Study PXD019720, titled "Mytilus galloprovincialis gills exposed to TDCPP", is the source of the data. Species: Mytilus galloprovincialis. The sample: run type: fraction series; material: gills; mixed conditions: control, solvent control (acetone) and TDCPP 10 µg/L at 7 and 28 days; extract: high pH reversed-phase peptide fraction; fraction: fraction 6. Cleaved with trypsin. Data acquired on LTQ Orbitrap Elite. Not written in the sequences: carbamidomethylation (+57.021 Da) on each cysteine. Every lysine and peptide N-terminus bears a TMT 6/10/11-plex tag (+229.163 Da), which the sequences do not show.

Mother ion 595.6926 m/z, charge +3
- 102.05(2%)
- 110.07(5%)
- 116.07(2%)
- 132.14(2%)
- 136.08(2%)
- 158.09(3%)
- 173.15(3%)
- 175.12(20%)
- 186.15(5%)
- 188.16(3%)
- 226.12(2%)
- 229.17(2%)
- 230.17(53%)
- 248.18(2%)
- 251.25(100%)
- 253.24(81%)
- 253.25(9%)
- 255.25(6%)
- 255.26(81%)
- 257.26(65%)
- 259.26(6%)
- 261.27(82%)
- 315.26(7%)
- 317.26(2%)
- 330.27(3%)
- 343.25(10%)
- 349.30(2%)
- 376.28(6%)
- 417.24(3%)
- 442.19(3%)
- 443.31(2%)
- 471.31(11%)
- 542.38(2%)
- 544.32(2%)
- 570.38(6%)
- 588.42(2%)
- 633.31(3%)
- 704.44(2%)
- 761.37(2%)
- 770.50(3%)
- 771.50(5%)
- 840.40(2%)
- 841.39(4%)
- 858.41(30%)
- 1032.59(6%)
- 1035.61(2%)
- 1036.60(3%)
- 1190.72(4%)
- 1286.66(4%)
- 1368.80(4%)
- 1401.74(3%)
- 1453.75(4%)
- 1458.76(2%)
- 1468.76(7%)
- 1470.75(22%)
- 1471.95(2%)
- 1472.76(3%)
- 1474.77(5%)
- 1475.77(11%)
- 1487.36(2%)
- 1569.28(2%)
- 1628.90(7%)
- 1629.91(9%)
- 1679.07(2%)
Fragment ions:
- 175.12: y1
- 417.24: y3
- 633.31: y5
- 761.37: y6
- 343.25: b1
- 471.31: b2
- 570.38: b3
- 158.09: y1-17
- 315.26: a1
- 443.31: a2
- 542.38: a3
- 102.05: imm. E
- 230.17: cleaved tag
ID: LQVKPQSELER - 0.90
Formula: C73[13C]8H139N19[15N]2O23 | Error: -0.1 ppm | Cleavages seen: 7 of 10 | Taxon: Mytilus galloprovincialis | Order not fixed by the main ion series: K4-P5, S7-E8, L9-E10